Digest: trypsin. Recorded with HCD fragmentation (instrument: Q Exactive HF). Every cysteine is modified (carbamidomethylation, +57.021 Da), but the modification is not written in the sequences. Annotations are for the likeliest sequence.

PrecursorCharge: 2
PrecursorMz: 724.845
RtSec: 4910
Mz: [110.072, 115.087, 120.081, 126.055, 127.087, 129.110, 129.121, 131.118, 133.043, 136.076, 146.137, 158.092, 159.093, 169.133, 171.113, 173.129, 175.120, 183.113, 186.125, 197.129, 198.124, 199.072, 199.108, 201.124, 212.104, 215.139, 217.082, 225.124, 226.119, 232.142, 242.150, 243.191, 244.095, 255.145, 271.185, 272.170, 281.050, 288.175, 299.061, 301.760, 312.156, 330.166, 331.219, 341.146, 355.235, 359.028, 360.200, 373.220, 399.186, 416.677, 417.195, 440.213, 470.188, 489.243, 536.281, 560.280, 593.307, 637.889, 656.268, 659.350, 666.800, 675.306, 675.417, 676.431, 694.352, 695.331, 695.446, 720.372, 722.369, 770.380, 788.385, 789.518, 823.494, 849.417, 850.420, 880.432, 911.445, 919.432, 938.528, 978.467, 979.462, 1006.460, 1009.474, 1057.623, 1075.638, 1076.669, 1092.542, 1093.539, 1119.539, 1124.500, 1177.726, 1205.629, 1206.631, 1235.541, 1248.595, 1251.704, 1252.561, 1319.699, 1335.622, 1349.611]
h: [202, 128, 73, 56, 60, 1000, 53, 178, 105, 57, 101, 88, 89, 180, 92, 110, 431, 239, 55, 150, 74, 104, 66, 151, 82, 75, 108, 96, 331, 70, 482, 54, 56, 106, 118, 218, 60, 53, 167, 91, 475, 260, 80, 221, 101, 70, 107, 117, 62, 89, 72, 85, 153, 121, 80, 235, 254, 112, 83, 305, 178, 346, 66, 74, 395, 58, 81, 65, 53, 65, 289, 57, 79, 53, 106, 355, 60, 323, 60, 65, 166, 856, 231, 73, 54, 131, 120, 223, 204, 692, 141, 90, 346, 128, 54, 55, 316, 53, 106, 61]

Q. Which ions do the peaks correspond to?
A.
* 175.120 = y1
* 272.170 = y2
* 373.220 = y3
* 536.281 = y4
* 593.307 = y5
* 694.352 = y6
* 880.432 = y7
* 1009.474 = y8
* 1124.500 = y9
* 1252.561 = y10
* 1349.611 = y11
* 675.306 = y11(2+)
* 197.129 = b2
* 440.213 = b4
* 158.092 = y1-NH3
* 255.145 = y2-NH3
* 1235.541 = y10-NH3
* 666.800 = y11-NH3(2+)
* 169.133 = a2
* 341.146 = PQD internal
* 470.188 = PQDE internal
* 656.268 = PQDEW internal
* 136.076 = imm. Y
* 159.093 = imm. W

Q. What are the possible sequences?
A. VPQDEWTGYTPR
Assignment confidence: 0.99

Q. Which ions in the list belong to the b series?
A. b2 and b4.

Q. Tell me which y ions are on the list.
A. y1, y2, y3, y4, y5, y6, y7, y8, y9, y10 and y11.

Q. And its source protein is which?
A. Disks large-associated protein 1 (DLGAP1, O14490), residues 320 to 331.

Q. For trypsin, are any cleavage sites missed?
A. It has none.